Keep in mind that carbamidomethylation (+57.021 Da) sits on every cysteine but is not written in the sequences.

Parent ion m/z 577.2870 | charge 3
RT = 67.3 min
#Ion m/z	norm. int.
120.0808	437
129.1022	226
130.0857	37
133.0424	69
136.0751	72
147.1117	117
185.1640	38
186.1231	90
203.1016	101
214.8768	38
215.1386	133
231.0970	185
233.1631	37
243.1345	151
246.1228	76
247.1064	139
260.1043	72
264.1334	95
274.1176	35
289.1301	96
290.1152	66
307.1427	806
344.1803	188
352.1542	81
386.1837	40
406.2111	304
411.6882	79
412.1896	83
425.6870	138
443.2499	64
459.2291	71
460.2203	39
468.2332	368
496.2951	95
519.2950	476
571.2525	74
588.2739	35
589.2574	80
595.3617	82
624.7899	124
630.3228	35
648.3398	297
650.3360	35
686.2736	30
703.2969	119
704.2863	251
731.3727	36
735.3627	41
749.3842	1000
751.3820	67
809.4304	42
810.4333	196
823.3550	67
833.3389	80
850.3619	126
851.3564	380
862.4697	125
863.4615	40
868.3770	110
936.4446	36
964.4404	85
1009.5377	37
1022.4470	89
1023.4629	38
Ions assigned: 147.1117: y(1)+, 307.1427: y(2)+, 406.2111: y(3)+, 519.2950: y(4)+, 648.3398: y(5)+, 749.3842: y(6)+, 862.4697: y(7)+, 1009.5377: y(8)+, 868.3770: b(7)+, 129.1022: y(1)-H2O+, 130.0857: y(1)-NH3+, 289.1301: y(2)-H2O+, 290.1152: y(2)-NH3+, 630.3228: y(5)-H2O+, 731.3727: y(6)-H2O+, 274.1176: b(2)-H2O+, 459.2291: b(4)-H2O+, 460.2203: b(4)-NH3+, 588.2739: b(5)-H2O+, 589.2574: b(5)-NH3+, 703.2969: b(6)-H2O+, 704.2863: b(6)-NH3+, 352.1542: b(6)-H2O++, 851.3564: b(7)-NH3+, 425.6870: b(7)-H2O++, 964.4404: b(8)-NH3+, 264.1334: a(2)+, 186.1231: GK internal, 203.1016: TE-CO internal, 215.1386: IT internal, 231.0970: TE internal, 243.1345: EL internal, 260.1043: VC internal, 344.1803: ITE internal, 443.2499: TELV internal, 120.0808: imm(F), 133.0424: imm(C(cam)), 136.0751: imm(Y)
Proposed sequence: QYGKEDFITELVCK, probability 99%
Mods: only the fixed ones
Molecular formula: C77H120N18O25S
Error: -0.1 ppm
Intensity explained: 76%
Backbone bonds with an ion: 8 of 13
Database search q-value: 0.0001
Taxon: Nasonia vitripennis

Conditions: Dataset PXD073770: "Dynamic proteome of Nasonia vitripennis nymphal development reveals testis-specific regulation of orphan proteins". Taxonomy: Nasonia vitripennis. The proteins were cleaved with trypsin. Which instrument? Q Exactive HF.